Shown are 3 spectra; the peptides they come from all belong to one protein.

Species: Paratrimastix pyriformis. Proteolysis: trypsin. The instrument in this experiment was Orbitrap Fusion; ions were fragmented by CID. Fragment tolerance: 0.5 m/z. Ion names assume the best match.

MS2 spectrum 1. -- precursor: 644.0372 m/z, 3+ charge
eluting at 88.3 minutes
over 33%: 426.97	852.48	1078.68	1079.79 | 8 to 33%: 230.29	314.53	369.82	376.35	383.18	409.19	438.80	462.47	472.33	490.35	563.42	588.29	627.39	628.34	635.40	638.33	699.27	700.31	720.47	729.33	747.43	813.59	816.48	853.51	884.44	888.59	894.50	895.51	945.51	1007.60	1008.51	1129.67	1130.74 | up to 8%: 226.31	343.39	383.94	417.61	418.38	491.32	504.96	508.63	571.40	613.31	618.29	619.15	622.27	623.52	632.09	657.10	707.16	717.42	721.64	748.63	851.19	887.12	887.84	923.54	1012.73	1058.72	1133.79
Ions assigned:
376.35 y1
490.35 y2
627.39 y3
852.48 y5
426.97 y5^2
923.54 y6
462.47 y6^2
563.42 b3
747.43 b5
894.50 b6
1007.60 b7
1078.68 b8
588.29 b9^2
472.33 y2-18
438.80 b6-18^2
638.33 precursor-18^3
491.32 y2+i
628.34 y3+i
853.51 y5+i
895.51 b6+i
1008.51 b7+i
Proposed peptide: [+229.1629]-YVAPSFLAPQHNK[+229.1629]
Confidence: 99%
Other contenders: none in contention

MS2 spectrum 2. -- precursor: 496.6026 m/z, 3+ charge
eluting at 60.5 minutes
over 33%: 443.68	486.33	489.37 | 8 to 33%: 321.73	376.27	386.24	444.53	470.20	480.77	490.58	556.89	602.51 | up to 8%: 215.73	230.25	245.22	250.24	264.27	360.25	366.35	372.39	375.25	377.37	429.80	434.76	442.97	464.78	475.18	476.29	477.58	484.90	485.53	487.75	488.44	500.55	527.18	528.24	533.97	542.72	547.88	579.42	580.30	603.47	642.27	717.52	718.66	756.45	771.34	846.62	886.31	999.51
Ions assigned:
376.27 y1
489.37 y2
602.51 y3
717.52 y4
527.18 b2
642.27 b3
321.73 b3^2
771.34 b4
386.24 b4^2
886.31 b5
443.68 b5^2
556.89 b7^2
434.76 b5-18^2
377.37 y1+i
528.24 b2+i
603.47 y3+i
718.66 y4+i
Proposed peptide: [+229.1629]-C[+57.0215]HDEDILK[+229.1629]
Confidence: 99%
Other contenders: none in contention

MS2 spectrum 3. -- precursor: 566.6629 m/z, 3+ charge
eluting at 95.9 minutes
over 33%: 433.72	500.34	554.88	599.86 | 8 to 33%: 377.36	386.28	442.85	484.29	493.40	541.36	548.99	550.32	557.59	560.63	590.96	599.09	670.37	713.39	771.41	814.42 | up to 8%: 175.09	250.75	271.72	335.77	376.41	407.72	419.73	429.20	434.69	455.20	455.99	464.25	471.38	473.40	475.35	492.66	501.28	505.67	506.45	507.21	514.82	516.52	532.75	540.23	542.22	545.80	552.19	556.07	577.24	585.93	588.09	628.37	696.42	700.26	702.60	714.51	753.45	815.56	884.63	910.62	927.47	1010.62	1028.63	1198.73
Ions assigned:
175.09 y1
500.34 y4
250.75 y4^2
713.39 y6
814.42 y7
407.72 y7^2
927.47 y8
464.25 y8^2
1028.63 y9
514.82 y9^2
429.20 b2
670.37 b4
771.41 b5
884.63 b6
442.85 b6^2
493.40 b7^2
550.32 b8^2
1198.73 b9
599.86 b9^2
455.20 y8-18^2
433.72 b6-18^2
484.29 b7-18^2
541.36 b8-18^2
590.96 b9-18^2
386.28 b5^2 or y3-17
560.63 precursor-18^3
501.28 y4+i
714.51 y6+i
815.56 y7+i
Proposed peptide: [+229.1629]-AQLQTLTNVPVER
Confidence: 99%
Other contenders: none in contention

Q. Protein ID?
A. ubiquitinyl hydrolase 1 (PAPYR_3697, A0ABQ8UU85).

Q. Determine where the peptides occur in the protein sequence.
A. AQLQTLTNVPVER (54-66), YVAPSFLAPQHNK (468-480), CHDEDILK (524-531).

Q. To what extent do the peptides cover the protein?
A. Sequence coverage: 34/553 residues, 6%.